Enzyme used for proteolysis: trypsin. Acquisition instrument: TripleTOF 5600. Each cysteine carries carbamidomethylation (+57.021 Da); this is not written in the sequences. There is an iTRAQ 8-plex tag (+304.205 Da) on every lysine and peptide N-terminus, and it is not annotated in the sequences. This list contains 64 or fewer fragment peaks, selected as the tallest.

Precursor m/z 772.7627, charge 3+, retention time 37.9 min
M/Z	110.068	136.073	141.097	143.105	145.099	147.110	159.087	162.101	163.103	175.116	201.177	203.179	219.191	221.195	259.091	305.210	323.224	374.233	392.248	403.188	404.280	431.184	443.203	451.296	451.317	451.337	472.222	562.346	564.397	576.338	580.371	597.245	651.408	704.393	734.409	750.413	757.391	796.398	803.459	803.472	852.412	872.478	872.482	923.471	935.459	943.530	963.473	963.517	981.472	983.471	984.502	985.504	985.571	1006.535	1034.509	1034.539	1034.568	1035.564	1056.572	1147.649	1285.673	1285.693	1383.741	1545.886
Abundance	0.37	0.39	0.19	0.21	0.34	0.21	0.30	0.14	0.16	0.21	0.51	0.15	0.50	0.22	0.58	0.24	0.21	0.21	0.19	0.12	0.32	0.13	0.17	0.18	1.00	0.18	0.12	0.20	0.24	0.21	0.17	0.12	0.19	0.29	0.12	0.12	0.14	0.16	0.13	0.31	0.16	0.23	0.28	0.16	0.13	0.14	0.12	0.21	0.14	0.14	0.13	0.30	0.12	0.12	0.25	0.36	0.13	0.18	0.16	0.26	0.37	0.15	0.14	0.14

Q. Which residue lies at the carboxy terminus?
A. K = lysine.

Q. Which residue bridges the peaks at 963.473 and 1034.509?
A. The spacing comes out at 71.036. That corresponds to alanine (A), residue mass 71.037.

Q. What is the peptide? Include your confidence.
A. {"VGDQVCALLAGGGYAEK": "99%"}

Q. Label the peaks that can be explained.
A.
- y1, 451.317
- y2, 580.371
- y3, 651.408
- y8, 1056.572
- y12++, 757.391
- b1, 404.280
- b3, 576.338
- b4, 704.393
- b5, 803.459
- b6, 963.473
- b7, 1034.509
- y2-H2O, 562.346
- a7, 1006.535

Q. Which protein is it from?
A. Enoyl reductase (ER) domain-containing protein (Ahy_B10g100987, A0A444WY58), residues 446 to 462; the same sequence is also encoded elsewhere (other genes: 1).

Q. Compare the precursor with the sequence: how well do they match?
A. Theoretical m/z = 772.7541, thus error = +11.1 ppm.

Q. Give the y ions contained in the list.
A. y1, y2, y3, y8 and y12.